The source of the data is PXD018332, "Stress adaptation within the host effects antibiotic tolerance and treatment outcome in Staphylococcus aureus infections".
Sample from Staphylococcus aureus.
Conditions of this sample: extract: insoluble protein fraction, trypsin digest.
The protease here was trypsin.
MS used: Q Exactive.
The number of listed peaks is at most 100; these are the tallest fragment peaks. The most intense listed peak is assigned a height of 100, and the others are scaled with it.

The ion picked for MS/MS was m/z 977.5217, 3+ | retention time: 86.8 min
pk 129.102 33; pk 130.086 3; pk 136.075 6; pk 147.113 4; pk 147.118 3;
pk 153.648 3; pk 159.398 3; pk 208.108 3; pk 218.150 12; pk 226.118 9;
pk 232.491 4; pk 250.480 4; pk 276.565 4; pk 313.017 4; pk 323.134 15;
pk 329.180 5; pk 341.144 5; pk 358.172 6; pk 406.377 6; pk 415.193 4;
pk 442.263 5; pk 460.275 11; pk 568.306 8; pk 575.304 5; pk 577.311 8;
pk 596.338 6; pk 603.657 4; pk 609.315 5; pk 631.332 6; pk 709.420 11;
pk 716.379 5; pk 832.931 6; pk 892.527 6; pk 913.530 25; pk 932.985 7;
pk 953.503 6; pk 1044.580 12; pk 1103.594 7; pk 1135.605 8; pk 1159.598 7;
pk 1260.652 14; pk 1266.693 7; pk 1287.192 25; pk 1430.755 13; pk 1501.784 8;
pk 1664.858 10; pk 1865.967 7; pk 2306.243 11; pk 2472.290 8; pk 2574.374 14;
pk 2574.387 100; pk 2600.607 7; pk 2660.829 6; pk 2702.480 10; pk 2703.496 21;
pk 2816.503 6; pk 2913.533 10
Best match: DNKPGITNLISIYAGLTDMPIKDIEAK
Conf.: confident, 98%
Other contenders: -
Mods: none
Elemental formula: C130H216N32O42S
Bonds covered: 16 of 26
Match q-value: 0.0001
Precursor neutral mass: 2929.543 Da
Stretches of unproven order: D1-K3, P4-I6, T7-L9, G15-L16, P20-K22, I24-E25
Peak labels: 129.102 is y1-H2O+, 1287.192 is y24++, 913.530 is y8+, 1260.652 is y11+, 1430.755 is y13+, 218.150 is y2+, 1044.580 is y9+, 460.275 is y4+, 2306.243 is y21+, 1664.858 is y15+, 577.311 is b11++, 568.306 is b11-H2O++, 1135.605 is b11-H2O+, 1501.784 is y14+, 1266.693 is b12+, 932.985 is y17++, 1159.598 is y10+, 358.172 is b3+, 953.503 is b9+, 136.075 is Imm-Y, 596.338 is int(PGITNL), 832.931 is y15++, 329.180 is y3-H2O+, 442.263 is y4-H2O+, 341.144 is b3-NH3+, 575.304 is y5+, 147.113 is y1+, 130.086 is y1-NH3+